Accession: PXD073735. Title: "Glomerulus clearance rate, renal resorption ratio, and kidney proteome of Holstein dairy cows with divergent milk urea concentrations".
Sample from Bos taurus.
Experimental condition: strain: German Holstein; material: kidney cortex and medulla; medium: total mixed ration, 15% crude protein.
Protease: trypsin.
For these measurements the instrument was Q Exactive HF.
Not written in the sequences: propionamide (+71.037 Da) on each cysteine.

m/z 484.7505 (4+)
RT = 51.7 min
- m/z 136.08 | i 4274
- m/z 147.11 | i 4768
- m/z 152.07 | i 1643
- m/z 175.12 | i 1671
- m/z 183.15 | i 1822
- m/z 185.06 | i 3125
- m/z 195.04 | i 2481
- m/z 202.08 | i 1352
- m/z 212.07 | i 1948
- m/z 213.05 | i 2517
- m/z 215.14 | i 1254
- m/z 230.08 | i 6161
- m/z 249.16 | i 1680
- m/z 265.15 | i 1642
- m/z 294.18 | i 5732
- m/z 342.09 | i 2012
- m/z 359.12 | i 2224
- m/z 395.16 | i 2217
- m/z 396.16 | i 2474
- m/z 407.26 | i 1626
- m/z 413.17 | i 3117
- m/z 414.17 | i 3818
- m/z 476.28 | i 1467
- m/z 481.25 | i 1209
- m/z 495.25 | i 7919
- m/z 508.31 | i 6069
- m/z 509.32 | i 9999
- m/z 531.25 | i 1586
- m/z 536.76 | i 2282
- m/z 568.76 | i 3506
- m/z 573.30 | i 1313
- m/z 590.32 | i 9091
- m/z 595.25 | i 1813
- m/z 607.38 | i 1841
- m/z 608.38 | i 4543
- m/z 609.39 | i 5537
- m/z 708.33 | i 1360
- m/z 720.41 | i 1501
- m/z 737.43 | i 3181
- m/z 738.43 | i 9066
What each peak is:
| m/z | ion |
|---|---|
| 175.12 | y1 |
| 476.28 | y4 |
| 590.32 | y5 |
| 495.25 | b8++ |
| 568.76 | b9++ |
| 573.30 | y5-NH3 |
| 136.08 | imm Y |
Matches:
  FKHENYGLM[Oxidation]PLNSTLR (0.90)
Modified residues: oxidation on M9
Mass error: +2.9 ppm
Matched intensity: 22%